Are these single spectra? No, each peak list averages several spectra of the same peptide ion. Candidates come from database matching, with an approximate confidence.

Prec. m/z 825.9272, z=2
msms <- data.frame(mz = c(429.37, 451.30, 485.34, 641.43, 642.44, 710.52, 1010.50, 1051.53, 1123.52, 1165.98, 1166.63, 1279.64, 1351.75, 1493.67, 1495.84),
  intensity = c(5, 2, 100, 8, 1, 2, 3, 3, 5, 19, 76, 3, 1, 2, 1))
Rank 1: [TMT6plex]-AAGVLC[Carbamidomethyl]SYDPNVR
Confidence in the match: 0.99
Modifications: a TMT 6/10/11-plex tag on the N-terminus and carbamidomethylation on C6; Chemical formula: C68[13C]4H116N19[15N]O22S; Share of listed intensity explained: 88%; Backbone bonds with an ion: 6 of 12; Order not fixed by the main ion series: A1-A2, C6-Y8, P10-R13
Identified fragments: 429.37 -> b3, 485.34 -> y4, 641.43 -> b5, 642.44 -> b5 13C, 1010.50 -> y8, 1051.53 -> b8, 1123.52 -> y9, 1166.63 -> b9, 1279.64 -> y11

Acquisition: The sample under study is from Zea mays. Note that fragmentation was by CID. Fragment tolerance: 0.5 m/z.